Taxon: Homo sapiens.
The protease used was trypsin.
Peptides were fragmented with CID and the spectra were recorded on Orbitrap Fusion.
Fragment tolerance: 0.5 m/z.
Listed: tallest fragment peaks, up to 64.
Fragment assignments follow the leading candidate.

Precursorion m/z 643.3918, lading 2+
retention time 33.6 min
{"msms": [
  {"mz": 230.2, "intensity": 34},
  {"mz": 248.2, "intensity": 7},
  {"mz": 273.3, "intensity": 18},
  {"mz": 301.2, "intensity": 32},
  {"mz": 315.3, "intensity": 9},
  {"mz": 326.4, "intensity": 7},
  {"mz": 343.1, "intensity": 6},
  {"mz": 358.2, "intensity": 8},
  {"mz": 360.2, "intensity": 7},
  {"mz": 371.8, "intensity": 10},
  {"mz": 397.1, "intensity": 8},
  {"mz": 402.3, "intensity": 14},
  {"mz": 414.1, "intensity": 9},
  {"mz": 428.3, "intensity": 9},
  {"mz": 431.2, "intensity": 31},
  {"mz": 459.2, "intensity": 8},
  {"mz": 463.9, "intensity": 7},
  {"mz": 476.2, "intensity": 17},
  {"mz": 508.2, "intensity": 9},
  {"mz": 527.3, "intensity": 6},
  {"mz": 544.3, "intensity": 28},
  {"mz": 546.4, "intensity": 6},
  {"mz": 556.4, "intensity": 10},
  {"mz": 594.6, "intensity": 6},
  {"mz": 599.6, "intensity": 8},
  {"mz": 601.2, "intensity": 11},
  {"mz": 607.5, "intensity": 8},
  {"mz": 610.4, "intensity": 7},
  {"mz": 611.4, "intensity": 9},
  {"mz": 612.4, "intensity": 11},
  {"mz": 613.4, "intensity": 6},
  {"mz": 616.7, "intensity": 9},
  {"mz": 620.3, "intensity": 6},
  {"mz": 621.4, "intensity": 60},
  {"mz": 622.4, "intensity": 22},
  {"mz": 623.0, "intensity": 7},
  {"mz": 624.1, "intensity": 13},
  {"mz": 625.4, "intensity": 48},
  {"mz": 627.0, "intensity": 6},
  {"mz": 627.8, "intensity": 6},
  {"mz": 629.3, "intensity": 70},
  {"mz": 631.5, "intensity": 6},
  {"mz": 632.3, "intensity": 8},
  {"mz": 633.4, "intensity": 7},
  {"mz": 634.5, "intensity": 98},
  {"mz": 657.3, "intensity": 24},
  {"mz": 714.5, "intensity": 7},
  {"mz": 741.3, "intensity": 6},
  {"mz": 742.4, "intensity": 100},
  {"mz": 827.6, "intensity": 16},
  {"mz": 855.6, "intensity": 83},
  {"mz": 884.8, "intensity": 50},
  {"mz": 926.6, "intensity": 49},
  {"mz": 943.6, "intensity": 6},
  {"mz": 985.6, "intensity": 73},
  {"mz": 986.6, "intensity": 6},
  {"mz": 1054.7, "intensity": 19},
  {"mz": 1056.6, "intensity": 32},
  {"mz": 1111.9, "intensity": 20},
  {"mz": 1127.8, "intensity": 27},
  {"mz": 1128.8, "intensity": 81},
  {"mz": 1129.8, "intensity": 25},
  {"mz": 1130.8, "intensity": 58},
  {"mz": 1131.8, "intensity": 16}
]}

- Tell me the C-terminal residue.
  Arginine [R].

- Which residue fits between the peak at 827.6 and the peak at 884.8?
  The gap comes to 57.2. The residue that fits is glycine (G), residue mass 57.0.

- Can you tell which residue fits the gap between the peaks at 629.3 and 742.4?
  A difference of 113.1 is observed; it matches leucine or isoleucine (L/I), residue mass 113.1.

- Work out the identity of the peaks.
  360.2: y3 +QGR, 431.2: y4 +A, 544.3: y5 +I, 657.3: y6 +L, 827.6: y7 +K[Acetyl], 884.8: y8 +G, 985.6: y9 +T, 301.2: b1 +[TMT6plex]-A, 402.3: b2 +T, 459.2: b3 +G, 629.3: b4 +K[Acetyl], 742.4: b5 +L, 371.8: b5 2+, 855.6: b6 +I, 428.3: b6 2+, 926.6: b7 +A, 463.9: b7 2+, 1054.7: b8 +Q, 556.4: b9 2+ +G, 343.1: y3-NH3, 527.3: y5-NH3, 611.4: b4-H2O, 612.4: b4-NH3, 273.3: a1, 714.5: a5, 634.5: p-H2O 2+, 986.6: y9 M+1

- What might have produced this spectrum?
  [TMT6plex]-ATGK[Acetyl]LIAQGR
Match probability: 0.99

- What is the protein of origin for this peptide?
  Acyl-coenzyme A thioesterase 13 (ACOT13, Q9NPJ3), residues 124 to 133.